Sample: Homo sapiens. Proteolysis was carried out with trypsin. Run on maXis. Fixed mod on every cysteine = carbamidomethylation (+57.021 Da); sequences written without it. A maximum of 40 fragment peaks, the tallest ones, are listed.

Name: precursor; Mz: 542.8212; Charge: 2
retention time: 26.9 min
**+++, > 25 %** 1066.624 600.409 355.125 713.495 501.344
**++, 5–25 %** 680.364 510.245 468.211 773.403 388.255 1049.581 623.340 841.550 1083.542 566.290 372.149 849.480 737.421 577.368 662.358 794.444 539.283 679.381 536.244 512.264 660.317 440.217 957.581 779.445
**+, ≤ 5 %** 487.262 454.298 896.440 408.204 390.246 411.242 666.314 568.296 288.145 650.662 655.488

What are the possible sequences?
- QDQLVLVAAK [high, 99%]

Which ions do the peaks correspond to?
b3-NH3 at 355.13, b3 at 372.15, y4 at 388.26, b4-NH3 at 468.21, y5 at 501.34, b5-H2O at 566.29, y6 at 600.41, b6-H2O at 679.38, b6-NH3 at 680.36, y7 at 713.50, y8 at 841.55, b8-H2O at 849.48

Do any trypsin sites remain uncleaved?
Zero.